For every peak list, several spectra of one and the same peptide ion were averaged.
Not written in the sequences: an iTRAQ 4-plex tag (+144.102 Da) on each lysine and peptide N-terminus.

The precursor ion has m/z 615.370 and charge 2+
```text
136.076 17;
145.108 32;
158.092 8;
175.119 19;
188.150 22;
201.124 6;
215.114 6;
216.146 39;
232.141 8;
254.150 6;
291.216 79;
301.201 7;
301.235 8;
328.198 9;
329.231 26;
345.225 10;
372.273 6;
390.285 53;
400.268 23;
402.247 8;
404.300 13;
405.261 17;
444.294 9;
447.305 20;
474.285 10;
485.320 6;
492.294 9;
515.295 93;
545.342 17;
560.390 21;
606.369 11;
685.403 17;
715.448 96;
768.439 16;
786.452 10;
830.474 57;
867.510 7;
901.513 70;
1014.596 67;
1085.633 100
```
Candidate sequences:
* ALADVATVLGR, 0.99
Mods: only the fixed ones; Formula: C51[13C]3H96N15[15N]O16; Calculated monoisotopic mass: 1228.7261 Da; Order taken from the database: V5-A6
Identified fragments: 145.108: cleaved tag, 158.092: y1-NH3, 175.119: y1, 188.150: a1, 201.124: int(TV), 215.114: y2-NH3, 216.146: b1, 232.141: y2, 301.235: a2, 328.198: y3-NH3, 329.231: b2, 345.225: y3, 372.273: a3, 400.268: b3, 444.294: y4, 515.295: b4, 545.342: y5, 606.369: prec-H2O²⁺, 685.403: b6, 715.448: y7, 768.439: b7-H2O, 786.452: b7, 830.474: y8, 867.510: b8-H2O, 901.513: y9, 1014.596: y10

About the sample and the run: Organism of origin: Plasmodium falciparum. Fragment ions were generated by HCD.